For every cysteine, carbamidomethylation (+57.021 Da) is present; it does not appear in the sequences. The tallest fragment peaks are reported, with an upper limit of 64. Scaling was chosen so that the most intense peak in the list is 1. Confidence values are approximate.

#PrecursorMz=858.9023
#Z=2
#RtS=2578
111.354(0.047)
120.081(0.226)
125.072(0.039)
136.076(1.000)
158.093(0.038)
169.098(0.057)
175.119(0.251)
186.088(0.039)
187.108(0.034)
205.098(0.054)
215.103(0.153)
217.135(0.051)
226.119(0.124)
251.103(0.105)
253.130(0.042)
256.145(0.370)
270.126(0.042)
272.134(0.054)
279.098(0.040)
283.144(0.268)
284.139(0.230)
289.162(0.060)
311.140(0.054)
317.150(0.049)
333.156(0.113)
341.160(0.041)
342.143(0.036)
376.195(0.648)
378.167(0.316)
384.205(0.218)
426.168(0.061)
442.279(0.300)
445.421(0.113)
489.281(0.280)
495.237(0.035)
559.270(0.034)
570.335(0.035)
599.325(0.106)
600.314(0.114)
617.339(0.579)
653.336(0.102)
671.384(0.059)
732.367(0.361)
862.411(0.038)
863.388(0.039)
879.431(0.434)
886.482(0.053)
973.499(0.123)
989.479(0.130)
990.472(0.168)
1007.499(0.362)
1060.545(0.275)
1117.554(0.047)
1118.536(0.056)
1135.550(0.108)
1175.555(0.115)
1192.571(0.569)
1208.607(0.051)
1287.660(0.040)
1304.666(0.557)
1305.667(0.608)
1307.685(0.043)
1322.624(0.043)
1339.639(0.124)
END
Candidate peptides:
1. VDYFGQQFDQISNR [99%]
Mods: none | Molecular formula: C76H109N21O25 | Calculated mass: 1715.7903 Da | Precursor mass error: -0.2 ppm | Intensity explained: 66% | Protein's organism: Homo sapiens | Order not shown by the fragments: V1-D2
Peak annotations: 136.076 -> immonium Y, 376.195 -> y3, 617.339 -> y5, 1192.571 -> y10, 879.431 -> y7, 1007.499 -> y8, 732.367 -> y6, 378.167 -> b3, 489.281 -> y4, 283.144 -> internal YF-CO, 175.119 -> y1, 120.081 -> immonium F, 990.472 -> y8-NH3, 215.103 -> b2, 989.479 -> y8-H2O, 1339.639 -> y11, 1175.555 -> y10-NH3, 600.314 -> y5-NH3, 333.156 -> internal FGQ, 1135.550 -> y9, 599.325 -> y5-H2O, 251.103 -> internal DY-CO, 426.168 -> internal DYF, 289.162 -> y2, 1118.536 -> y9-NH3, 205.098 -> internal FG, 272.134 -> y2-NH3, 311.140 -> internal YF, 1117.554 -> y9-H2O, 1322.624 -> y11-NH3, 279.098 -> internal DY, 186.088 -> internal GQ, 158.093 -> y1-NH3, 862.411 -> y7-NH3, 559.270 -> y9-H2O++, 187.108 -> a2

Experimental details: Biological source: Homo sapiens. Fragmentation used: HCD.